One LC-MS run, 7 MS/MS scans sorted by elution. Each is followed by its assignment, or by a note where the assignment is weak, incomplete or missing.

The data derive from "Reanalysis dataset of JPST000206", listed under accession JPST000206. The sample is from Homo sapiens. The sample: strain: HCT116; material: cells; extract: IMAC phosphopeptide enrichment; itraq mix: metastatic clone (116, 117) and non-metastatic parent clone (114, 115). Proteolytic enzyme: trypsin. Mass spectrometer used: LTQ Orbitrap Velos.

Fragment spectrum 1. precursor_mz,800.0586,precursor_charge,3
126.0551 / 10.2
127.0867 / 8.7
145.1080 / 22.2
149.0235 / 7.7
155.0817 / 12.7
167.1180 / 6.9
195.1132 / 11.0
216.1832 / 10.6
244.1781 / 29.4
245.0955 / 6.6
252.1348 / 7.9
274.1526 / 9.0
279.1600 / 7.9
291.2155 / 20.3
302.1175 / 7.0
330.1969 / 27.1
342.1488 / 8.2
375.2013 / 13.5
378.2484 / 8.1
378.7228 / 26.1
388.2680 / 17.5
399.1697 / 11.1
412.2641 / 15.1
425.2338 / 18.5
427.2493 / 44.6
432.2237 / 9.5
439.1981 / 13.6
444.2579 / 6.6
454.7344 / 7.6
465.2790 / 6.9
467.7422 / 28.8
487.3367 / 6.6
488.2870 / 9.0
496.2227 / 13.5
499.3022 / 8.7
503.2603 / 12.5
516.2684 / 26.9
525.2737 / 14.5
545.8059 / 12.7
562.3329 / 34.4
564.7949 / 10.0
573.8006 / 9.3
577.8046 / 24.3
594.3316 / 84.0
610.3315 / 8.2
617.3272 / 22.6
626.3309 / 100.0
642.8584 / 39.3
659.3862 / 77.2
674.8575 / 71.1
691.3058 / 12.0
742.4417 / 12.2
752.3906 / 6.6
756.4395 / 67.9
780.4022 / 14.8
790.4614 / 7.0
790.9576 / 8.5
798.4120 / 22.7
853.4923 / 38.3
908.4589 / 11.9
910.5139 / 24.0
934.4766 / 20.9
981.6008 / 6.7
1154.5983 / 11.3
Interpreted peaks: y1 (291.22), y2 (378.25), y3 (465.28), y4 (562.33), y5 (659.39), y5^2 (330.20), y6 (756.44), y6^2 (378.72), y7 (853.49), y7^2 (427.25), y8 (910.51), y10 (1154.60), y10^2 (577.80), y11^2 (626.33), y12^2 (674.86), b1 (244.18), b3 (412.26), b4 (499.30), y10-CH4SO^2 (545.81), y11-CH4SO^2 (594.33), y11-H2O^2 (617.33), y12-CH4SO^2 (642.86), b5-H2O (610.33), b7-H3PO4 (798.41), a1 (216.18), int. PG-CO (127.09), int. PG (155.08), int. PP-CO (167.12), int. PP (195.11), int. PM[Oxidation] (245.10), int. PGP (252.13), int. PM[Oxidation]G (302.12), int. PPM[Oxidation] (342.15), int. PPM[Oxidation]G (399.17), int. PPPM[Oxidation] (439.20), int. PPPM[Oxidation]G (496.22), tag ion (145.11)
Proposed sequence: [iTRAQ4plex]-VPASETS[Phospho]PGPPPM[Oxidation]GPPPPSSK[iTRAQ4plex] - 55% or [iTRAQ4plex]-VPASET[Phospho]SPGPPPM[Oxidation]GPPPPSSK[iTRAQ4plex] - 40%
Protein's organism: Homo sapiens

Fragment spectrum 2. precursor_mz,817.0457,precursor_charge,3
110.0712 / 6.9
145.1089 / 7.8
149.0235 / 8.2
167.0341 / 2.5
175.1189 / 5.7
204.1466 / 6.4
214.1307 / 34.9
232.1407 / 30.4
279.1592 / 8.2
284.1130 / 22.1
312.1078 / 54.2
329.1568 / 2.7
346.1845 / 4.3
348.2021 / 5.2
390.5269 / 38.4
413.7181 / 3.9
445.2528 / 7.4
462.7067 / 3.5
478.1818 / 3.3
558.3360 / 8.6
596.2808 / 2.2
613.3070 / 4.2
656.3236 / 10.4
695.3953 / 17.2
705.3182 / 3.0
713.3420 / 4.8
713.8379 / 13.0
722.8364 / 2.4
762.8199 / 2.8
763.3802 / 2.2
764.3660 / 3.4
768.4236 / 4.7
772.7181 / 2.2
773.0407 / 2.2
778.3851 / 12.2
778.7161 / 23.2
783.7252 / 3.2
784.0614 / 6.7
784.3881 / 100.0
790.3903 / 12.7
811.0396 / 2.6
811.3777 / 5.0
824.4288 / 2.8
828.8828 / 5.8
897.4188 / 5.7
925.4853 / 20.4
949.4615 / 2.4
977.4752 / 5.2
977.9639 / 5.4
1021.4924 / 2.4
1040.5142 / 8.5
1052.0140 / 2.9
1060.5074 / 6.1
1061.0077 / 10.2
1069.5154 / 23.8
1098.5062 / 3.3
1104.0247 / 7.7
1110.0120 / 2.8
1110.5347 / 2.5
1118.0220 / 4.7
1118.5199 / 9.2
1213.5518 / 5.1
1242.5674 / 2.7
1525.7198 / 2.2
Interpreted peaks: y1 (175.12), y2 (232.14), y3 (346.18), y4 (445.25), y5 (558.34), y6 (695.40), y6^2 (348.20), y7 (824.43), y8 (925.49), y9 (1040.51), y11 (1242.57), y14 (1525.72), y18^2 (977.48), y20^2 (1069.52), y20^3 (713.34), b1 (312.11), b7^2 (462.71), b12^2 (705.32), b13^2 (762.82), y2-H2O (214.13), y3-NH3 (329.16), y20-NH3^2 (1061.01), b3-H2O (478.18), b7-H3PO4^2 (413.72), b12-H3PO4^2 (656.32), b13-H3PO4^2 (713.84), b14-H3PO4^2 (764.37), b15-H3PO4^2 (828.88), b16-H3PO4^2 (897.42), b19-H3PO4^2 (1060.51), a1 (284.11), precursor-H3PO4^3 (784.39), precursor-H2O^3 (811.04), precursor-NH3^3 (811.38), int. PSGSQR (613.31), H immonium (110.07), tag ion (145.11), y18^2 iso1 (977.96)
Proposed sequence: [iTRAQ4plex]-S[Phospho]PSGSQRPSVSDDTEHLVNGR - 99%
Molecular formula: C93[13C]3H158N32[15N]O40P
Monoisotopic mass: 2448.1152 Da
Precursor error: +0.0 ppm
Backbone bonds with an ion: 13 of 20

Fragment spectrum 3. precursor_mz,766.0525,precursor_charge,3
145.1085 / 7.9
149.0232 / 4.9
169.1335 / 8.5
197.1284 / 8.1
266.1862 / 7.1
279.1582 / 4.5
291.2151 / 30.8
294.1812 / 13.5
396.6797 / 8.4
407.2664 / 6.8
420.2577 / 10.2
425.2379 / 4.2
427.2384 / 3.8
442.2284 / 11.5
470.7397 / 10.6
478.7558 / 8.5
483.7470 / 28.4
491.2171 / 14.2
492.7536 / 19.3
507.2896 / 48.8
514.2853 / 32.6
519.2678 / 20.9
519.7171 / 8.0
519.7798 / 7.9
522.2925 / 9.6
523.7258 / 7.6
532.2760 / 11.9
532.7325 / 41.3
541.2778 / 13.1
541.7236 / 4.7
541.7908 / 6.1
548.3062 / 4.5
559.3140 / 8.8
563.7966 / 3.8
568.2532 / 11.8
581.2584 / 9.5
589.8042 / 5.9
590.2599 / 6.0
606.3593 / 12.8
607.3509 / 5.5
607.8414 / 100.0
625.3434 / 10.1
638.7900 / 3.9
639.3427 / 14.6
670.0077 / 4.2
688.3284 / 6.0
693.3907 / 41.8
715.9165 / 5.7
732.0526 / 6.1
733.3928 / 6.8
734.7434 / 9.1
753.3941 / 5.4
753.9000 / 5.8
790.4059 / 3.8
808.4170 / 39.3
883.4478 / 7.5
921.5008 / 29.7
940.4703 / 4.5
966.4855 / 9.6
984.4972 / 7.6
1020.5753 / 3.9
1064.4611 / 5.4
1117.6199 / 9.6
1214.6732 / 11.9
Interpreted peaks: y1 (291.22), y2 (420.26), y3 (507.29), y4 (606.36), y5 (693.39), y6 (808.42), y7 (921.50), y8 (1020.58), y9 (1117.62), y9^2 (559.31), y10 (1214.67), y10^2 (607.84), y17^3 (670.01), b8^2 (491.22), b11^2 (638.79), b12^2 (688.33), y6-H2O (790.41), b4-H3PO4 (514.29), b6-H2O^2 (396.68), b8-H3PO4 (883.45), b8-H3PO4^2 (442.23), b9-H3PO4 (984.50), b9-H2O (1064.46), b9-H3PO4^2 (492.75), b9-H2O^2 (532.73), b10-H3PO4^2 (541.28), b10-H2O^2 (581.26), b11-H3PO4^2 (589.80), b12-H3PO4^2 (639.34), b14-H3PO4^2 (753.39), precursor-H3PO4^3 (733.39), int. PV-CO (169.13), int. PV (197.13), int. PPV (294.18), int. PPVI (407.27), int. PVID (425.24), int. PPVID (522.29), tag ion (145.11), b14-H3PO4^2 iso1 (753.90)
Proposed sequence: [iTRAQ4plex]-SGRS[Phospho]PTGNTPPVIDSVSEK[iTRAQ4plex] - 50% or [iTRAQ4plex]-SGRSPT[Phospho]GNTPPVIDSVSEK[iTRAQ4plex] - 30% or [iTRAQ4plex]-S[Phospho]GRSPTGNTPPVIDSVSEK[iTRAQ4plex] - 20%
Protein's organism: Homo sapiens

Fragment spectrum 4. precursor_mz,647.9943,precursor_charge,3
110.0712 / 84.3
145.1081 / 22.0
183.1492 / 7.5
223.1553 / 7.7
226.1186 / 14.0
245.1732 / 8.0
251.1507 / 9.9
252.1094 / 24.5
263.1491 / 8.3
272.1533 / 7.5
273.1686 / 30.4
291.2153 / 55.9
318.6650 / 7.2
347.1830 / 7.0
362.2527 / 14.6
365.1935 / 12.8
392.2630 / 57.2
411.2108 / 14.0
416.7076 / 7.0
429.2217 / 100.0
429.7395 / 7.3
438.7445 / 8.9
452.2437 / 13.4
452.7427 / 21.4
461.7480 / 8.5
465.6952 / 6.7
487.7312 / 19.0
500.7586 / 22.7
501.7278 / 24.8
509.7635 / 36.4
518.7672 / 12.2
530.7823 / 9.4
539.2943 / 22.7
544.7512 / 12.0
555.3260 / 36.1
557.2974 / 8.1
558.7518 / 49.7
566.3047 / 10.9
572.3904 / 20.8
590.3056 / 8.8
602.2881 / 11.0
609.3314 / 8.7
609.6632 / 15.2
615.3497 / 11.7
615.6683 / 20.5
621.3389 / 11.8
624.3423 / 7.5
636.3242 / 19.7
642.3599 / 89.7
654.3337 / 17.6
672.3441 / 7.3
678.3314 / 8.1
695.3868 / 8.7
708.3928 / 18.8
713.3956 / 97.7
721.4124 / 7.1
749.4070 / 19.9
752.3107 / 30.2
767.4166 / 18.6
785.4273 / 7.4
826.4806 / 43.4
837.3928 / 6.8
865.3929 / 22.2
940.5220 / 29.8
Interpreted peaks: y1 (291.22), y2 (392.26), y3 (555.33), y4 (642.36), y5 (713.40), y6 (826.48), y7 (940.52), y8^2 (539.29), y11^2 (708.39), b1 (273.17), b5 (752.31), b6 (865.39), b7^2 (501.73), b8^2 (558.75), y4-H2O (624.34), y5-H2O (695.39), y8-NH3^2 (530.78), b3-H3PO4 (429.22), b5-H3PO4 (654.33), b6-H3PO4 (767.42), b7-H3PO4^2 (452.74), b8-H3PO4^2 (509.76), b9-H3PO4^2 (566.30), a1 (245.17), a6 (837.39), int. LH-CO (223.16), int. PQ (226.12), int. LH (251.15), int. HN (252.11), int. LHN (365.19), int. PQLHN (590.31), H immonium (110.07), tag ion (145.11)
Proposed sequence: [iTRAQ4plex]-QSS[Phospho]PQLHNLASYTK[iTRAQ4plex] - 80% or [iTRAQ4plex]-QS[Phospho]SPQLHNLASYTK[iTRAQ4plex] - 15%
Protein's organism: Homo sapiens

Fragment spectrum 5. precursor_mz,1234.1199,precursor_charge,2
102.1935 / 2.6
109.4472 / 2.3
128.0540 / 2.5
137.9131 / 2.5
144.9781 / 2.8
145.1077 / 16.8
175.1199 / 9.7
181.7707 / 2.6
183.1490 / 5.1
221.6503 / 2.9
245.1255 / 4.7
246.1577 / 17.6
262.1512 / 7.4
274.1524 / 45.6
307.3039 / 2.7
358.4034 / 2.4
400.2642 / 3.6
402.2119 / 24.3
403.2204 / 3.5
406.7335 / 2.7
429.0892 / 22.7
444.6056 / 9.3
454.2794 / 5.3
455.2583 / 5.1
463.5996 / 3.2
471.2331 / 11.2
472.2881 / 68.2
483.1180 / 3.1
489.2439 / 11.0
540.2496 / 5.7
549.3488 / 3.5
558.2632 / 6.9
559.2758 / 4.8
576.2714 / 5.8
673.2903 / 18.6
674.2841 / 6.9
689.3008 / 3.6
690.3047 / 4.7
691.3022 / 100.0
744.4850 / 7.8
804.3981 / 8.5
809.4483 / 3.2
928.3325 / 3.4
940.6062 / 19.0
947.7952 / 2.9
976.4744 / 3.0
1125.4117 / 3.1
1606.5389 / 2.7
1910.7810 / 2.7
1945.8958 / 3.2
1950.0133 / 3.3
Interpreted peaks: y1 (175.12), y2 (262.15), y4 (472.29), y5 (744.49), y7 (940.61), b1 (274.15), b2 (402.21), b3 (489.24), b4 (576.27), b5 (691.30), y2-NH3 (245.13), y4-H2O (454.28), y4-NH3 (455.26), b3-H2O (471.23), b4-H2O (558.26), b5-H2O (673.29), a1 (246.16), tag ion (145.11), b2 iso1 (403.22), b4-H2O iso1 (559.28), b5-H2O iso1 (674.28)
Proposed sequence: [iTRAQ4plex]-EQSSDLTPSGDVS[Phospho]PVK[iTRAQ4plex]PLSR - 65% or [iTRAQ4plex]-EQSSDLT[Phospho]PSGDVSPVK[iTRAQ4plex]PLSR - 20% or [iTRAQ4plex]-EQSSDLTPS[Phospho]GDVSPVK[iTRAQ4plex]PLSR - 10%
Protein's organism: Homo sapiens

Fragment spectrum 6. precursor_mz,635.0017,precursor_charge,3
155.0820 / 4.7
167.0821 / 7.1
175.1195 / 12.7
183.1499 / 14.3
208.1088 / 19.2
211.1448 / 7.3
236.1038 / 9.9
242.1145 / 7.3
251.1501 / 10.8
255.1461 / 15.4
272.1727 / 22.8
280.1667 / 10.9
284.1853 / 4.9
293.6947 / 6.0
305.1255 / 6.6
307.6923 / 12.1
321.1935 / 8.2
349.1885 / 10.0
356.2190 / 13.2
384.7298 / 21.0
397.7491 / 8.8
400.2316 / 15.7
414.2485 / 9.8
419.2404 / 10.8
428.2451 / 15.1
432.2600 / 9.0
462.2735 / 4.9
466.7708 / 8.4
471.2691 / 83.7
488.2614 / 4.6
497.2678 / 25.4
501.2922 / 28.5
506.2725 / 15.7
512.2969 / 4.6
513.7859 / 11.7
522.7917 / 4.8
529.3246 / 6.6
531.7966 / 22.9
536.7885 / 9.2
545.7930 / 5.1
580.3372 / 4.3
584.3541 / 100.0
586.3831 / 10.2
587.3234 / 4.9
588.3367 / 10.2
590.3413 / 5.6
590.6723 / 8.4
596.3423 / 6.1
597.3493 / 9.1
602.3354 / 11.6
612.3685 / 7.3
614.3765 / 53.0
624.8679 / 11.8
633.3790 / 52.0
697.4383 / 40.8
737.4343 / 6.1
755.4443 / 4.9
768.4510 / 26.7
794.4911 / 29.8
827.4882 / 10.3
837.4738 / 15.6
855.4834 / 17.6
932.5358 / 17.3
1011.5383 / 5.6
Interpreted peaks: y1 (175.12), y2 (272.17), y3 (400.23), y4 (471.27), y5 (584.35), y6 (697.44), y7 (794.49), y7^2 (397.75), b3 (501.29), b3^2 (251.15), b4 (614.38), b4^2 (307.69), b5^2 (356.22), b6 (768.45), b6^2 (384.73), b7 (855.48), b7^2 (428.25), y2-NH3 (255.15), y8-H3PO4^2 (432.26), b4-NH3 (597.35), b7-H2O (837.47), b7-H2O^2 (419.24), b9-H3PO4 (1011.54), b9-H3PO4^2 (506.27), a4 (586.38), a7 (827.49), int. PG (155.08), int. LP-CO (183.15), int. LP (211.14), int. PGS (242.11)
Proposed sequence: [iTRAQ4plex]-RAELPGSSS[Phospho]PLLAQPR - 90% or [iTRAQ4plex]-RAELPGSS[Phospho]SPLLAQPR - 5%
Molecular formula: C76[13C]3H136N24[15N]O27P
Monoisotopic mass: 1901.9846 Da
Precursor error: -0.7 ppm
Backbone bonds with an ion: 12 of 15
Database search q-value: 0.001
Protein's organism: Homo sapiens

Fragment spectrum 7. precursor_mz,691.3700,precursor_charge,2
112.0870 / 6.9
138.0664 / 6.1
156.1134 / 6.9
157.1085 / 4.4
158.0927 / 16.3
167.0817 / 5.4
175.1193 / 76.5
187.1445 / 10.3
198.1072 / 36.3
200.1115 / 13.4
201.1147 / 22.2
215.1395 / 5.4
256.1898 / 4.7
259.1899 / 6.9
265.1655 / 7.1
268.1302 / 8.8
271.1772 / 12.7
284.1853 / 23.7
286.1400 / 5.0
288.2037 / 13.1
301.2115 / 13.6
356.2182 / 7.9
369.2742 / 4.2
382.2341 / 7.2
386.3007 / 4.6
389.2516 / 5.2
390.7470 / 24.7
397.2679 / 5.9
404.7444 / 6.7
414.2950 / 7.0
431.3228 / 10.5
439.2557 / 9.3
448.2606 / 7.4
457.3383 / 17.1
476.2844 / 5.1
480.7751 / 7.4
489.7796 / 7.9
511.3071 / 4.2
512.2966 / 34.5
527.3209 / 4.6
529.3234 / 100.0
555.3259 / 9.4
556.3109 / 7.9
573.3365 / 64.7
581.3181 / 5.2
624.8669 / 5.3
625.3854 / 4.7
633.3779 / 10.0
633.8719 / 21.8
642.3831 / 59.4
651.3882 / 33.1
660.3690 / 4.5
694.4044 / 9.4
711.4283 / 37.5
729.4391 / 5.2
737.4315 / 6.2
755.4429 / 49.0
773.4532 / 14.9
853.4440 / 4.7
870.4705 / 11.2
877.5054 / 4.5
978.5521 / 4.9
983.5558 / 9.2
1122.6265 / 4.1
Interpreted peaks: y1 (175.12), y2 (288.20), y3 (389.25), y4 (476.28), y5 (573.34), b1 (301.21), b2 (414.30), b3 (529.32), y1-H2O (157.11), y1-NH3 (158.09), y2-NH3 (271.18), y5-H2O (555.33), y5-NH3 (556.31), y7-H3PO4 (755.44), y8-H3PO4 (870.47), y9-H3PO4 (983.56), b2-NH3 (397.27), b3-H2O (511.31), b3-NH3 (512.30), b4-NH3 (625.39), b5-H3PO4 (711.43), b5-H3PO4^2 (356.22), b6-H3PO4^2 (404.74), b7-H3PO4^2 (448.26), a2 (386.30), int. TL-CO (187.14), int. TL (215.14), int. PST-H2O (268.13), int. PST (286.14), R-NH3 immonium (112.09)
Proposed sequence: [iTRAQ4plex]-RIDIS[Phospho]PSTLR - 99%
Molecular formula: C53[13C]3H101N17[15N]O20P
Monoisotopic mass: 1380.7248 Da
Precursor error: +0.5 ppm
Backbone bonds with an ion: 8 of 9
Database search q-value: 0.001
Protein's organism: Homo sapiens